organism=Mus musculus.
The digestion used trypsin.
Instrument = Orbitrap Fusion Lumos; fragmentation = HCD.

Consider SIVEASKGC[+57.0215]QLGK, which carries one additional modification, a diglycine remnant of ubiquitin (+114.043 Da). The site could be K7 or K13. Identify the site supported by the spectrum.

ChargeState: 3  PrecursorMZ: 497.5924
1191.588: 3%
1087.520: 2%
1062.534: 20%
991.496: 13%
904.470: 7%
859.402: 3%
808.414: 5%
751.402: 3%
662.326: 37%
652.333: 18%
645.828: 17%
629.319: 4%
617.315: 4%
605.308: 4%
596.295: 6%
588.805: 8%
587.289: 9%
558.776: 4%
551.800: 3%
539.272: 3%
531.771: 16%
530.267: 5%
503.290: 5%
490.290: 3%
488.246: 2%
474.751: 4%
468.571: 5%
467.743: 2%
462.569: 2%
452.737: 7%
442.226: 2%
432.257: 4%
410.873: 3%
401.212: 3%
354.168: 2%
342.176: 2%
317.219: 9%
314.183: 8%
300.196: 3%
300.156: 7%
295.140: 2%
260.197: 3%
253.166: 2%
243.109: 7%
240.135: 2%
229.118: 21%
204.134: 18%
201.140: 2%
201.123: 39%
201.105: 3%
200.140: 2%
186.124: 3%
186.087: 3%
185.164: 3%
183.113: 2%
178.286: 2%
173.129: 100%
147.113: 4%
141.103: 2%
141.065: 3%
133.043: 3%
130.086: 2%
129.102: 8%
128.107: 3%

The modification is placed on K7, which gives SIVEASK[+114.0429]GC[+57.0215]QLGK. When tested against y2 at 204.134, y3 at 317.219 and y6 at 662.326, the placement at K7 holds and the placement at K13 does not.

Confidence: near certain, 99%
Peak identities:
147.11 y1
204.13 y2
317.22 y3
605.31 y5
662.33 y6
904.47 y7
452.74 y7²⁺
991.50 y8
1062.53 y9
531.77 y9²⁺
1191.59 y10
596.30 y10²⁺
645.83 y11²⁺
201.12 b2
300.20 b3
129.10 y1-H2O
130.09 y1-NH3
186.12 y2-H2O
587.29 y10-H2O²⁺
183.11 b2-H2O
173.13 a2
229.12 internal-VE
300.16 internal-VEA
401.21 internal-ASK[+114.0429]
133.04 imm(C(cam))